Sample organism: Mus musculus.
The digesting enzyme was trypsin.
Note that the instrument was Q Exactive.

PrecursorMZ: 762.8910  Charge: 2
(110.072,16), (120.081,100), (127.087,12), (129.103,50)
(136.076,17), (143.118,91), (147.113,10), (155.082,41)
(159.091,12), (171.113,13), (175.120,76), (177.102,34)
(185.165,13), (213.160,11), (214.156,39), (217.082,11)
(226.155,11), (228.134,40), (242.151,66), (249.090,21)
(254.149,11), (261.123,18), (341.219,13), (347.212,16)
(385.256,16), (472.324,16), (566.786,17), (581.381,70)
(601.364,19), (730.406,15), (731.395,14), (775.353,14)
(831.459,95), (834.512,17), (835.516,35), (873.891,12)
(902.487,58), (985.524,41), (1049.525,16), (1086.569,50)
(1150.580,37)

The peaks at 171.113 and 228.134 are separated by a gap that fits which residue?
The peaks are 57.021 apart, matching glycine (G) with residue mass 57.021.

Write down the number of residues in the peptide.
It has 14 residues.

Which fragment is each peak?
y1+ (175.120) | y4+ (472.324) | y5+ (601.364) | y6+ (730.406) | y7+ (831.459) | y8+ (902.487) | y9+ (1049.525) | y10+ (1150.580) | b2+ (171.113) | b3+ (228.134) | y9-CH4SO+ (985.524) | y10-H2O++ (566.786) | a2+ (143.118) | int. TM[Oxidation] (249.090) | imm F (120.081)

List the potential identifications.
GLGFTM[Oxidation]ATEEAIIR
Probability: 0.99

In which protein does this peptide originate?
Major vault protein (Mvp, Q3THX5), residues 5 to 18.